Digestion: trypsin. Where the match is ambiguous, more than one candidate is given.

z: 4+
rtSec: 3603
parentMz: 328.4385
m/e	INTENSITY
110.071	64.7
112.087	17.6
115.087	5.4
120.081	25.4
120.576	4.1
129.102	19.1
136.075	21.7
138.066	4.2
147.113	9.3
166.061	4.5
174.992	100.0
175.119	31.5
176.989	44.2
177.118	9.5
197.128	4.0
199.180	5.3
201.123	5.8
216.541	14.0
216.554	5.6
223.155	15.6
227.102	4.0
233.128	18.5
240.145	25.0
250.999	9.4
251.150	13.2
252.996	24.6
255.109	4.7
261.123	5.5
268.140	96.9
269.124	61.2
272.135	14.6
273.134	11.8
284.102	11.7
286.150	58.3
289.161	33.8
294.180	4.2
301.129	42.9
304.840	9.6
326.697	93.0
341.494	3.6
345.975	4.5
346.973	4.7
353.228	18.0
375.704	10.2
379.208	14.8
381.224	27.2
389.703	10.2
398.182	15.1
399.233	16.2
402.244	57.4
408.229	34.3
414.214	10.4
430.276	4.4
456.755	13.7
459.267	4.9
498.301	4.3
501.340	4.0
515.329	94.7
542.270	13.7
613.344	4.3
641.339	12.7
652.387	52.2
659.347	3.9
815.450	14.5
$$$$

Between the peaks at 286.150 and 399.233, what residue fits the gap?
The gap comes to 113.083. The residue that fits is leucine or isoleucine (L/I), residue mass 113.084.

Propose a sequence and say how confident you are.
ERLPYHIINR
Confidence in the match: 0.99

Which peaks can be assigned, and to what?
Imm-H = 110.071 | Imm-R-NH3 = 112.087 | Imm-Y = 136.075 | y1 = 175.119 | HI-CO internal = 223.155 | PY-CO internal = 233.128 | HI internal = 251.150 | PY internal = 261.123 | b2-H2O = 268.140 | b2-NH3 = 269.124 | y2-NH3 = 272.135 | YH-CO internal = 273.134 | b2 = 286.150 | y2 = 289.161 | YH internal = 301.129 | y7^3+ = 304.840 | y5^2+ = 326.697 | b3-H2O = 381.224 | b6-H2O^2+ = 389.703 | PYH internal = 398.182 | b3 = 399.233 | y3 = 402.244 | y6^2+ = 408.229 | YHI internal = 414.214 | y7^2+ = 456.755 | y4-NH3 = 498.301 | y4 = 515.329 | b5-H2O = 641.339 | y5 = 652.387 | b5 = 659.347 | y6 = 815.450

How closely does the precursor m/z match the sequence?
The computed m/z is 328.4387; the error is therefore -0.5 ppm.

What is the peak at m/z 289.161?
m/z 289.161 = y2; the last 2 residues (NR), charge 1+.

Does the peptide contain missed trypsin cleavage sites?
The chain stayed uncut after R2, which makes 1.

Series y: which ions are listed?
y1, y2, y3, y4, y5, y6 and y7.